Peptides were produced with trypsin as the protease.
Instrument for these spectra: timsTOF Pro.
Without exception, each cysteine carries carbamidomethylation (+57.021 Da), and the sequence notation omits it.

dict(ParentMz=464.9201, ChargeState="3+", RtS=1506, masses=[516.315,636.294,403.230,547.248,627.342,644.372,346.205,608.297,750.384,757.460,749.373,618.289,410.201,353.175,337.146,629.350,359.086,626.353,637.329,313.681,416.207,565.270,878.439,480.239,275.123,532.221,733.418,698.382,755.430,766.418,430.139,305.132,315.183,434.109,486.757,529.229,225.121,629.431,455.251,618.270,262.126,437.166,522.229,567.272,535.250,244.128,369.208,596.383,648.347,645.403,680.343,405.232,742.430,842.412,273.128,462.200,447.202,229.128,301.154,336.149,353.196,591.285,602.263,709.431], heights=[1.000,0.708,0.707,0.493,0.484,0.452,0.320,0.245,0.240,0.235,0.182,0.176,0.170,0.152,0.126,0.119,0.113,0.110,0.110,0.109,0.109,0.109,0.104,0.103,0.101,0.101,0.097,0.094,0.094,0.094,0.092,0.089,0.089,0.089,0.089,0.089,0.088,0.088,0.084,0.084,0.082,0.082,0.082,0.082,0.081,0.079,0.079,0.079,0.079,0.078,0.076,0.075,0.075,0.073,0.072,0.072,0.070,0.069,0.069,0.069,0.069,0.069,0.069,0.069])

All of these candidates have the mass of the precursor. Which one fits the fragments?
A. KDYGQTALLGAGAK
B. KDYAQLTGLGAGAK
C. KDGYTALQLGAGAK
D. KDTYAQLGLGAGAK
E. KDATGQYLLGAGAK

Result: C, KDGYTALQLGAGAK. b and y ions that find a matching peak: 4 for A, 4 for B, 10 for C, 4 for D and 6 for E.

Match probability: 0.99
Matched peaks: y6 = 516.315, b6 = 636.294, y5 = 403.230, b5-H2O = 547.248, y7-NH3 = 627.342, y7 = 644.372, y4 = 346.205, y8 = 757.460, b7 = 749.373, b6-H2O = 618.289, b5 = 565.270, b9-H2O^2+ = 486.757, int DGYT = 437.166, b2 = 244.128, b3 = 301.154